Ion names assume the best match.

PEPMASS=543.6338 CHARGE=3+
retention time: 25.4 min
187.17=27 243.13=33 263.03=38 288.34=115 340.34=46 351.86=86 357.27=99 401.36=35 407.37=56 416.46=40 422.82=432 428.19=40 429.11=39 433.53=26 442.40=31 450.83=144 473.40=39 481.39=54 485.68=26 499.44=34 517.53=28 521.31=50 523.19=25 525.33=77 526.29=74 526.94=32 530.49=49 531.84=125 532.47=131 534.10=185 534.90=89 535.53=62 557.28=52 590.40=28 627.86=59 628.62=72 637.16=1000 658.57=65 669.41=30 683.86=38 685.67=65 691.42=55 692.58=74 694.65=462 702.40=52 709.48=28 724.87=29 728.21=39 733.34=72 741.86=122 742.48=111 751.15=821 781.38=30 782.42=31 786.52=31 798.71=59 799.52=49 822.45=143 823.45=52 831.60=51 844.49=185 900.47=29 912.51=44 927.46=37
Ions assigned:
473.40,y4
702.40,y6
351.86,y6++
831.60,y7
637.16,y11++
694.65,y12++
751.15,y13++
357.27,b3
669.41,b6
927.46,b8
741.86,b13++ or y13-H2O++
Peptide: KLDPNTEETKNLVK [99%]
PTMs: none | Molecular formula: C70H121N19O25 | Error: +0.9 ppm | Bond coverage: 7 of 13 | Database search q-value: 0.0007 | Measured neutral mass: 1627.880 Da

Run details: Sample origin: Magallana gigas. Digestion enzyme: trypsin. Fragmentation by CID. Expect fragment mass errors of up to 0.5 m/z.